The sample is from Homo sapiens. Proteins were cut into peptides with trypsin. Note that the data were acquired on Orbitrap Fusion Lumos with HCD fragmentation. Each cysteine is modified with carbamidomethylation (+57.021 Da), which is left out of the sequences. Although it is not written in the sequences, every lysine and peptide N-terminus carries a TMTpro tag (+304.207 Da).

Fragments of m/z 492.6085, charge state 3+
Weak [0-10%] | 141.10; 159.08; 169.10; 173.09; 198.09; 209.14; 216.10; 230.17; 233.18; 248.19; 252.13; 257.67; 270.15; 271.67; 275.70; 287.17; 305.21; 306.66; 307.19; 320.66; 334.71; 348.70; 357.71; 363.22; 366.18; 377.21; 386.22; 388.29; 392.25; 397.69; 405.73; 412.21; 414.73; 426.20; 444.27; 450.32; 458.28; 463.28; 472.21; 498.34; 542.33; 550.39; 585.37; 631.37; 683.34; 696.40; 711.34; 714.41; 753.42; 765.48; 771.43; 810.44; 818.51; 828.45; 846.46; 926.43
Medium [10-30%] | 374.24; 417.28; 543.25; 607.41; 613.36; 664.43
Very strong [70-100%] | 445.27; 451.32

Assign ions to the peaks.
- 451.32: y1 +K
- 550.39: y2 +V
- 275.70: y2²⁺
- 607.41: y3 +G
- 664.43: y4 +G
- 765.48: y5 +T
- 472.21: b1 +S(ph)
- 543.25: b2 +A
- 711.34: b4 +PA
- 926.43: b7 +TGG
- 374.24: y5-H2O²⁺
- 818.51: y6-H2O
- 458.28: y7-H2O²⁺
- 445.27: b2-H3PO4
- 542.33: b3-H3PO4
- 613.36: b4-H3PO4
- 714.41: b5-H3PO4
- 771.43: b6-H3PO4
- 828.45: b7-H3PO4
- 683.34: a4
- 141.10: int(AP-CO)
- 159.08: int(TG)
- 169.10: int(AP)
- 173.09: int(AT)
- 198.09: int(TGG-H2O)
- 216.10: int(TGG)
- 252.13: int(PAT-H2O)
- 270.15: int(PAT)
- 305.21: intact tag

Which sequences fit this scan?
S(ph)APATGGVK [99%]

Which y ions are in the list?
y1, y2, y3, y4 and y5.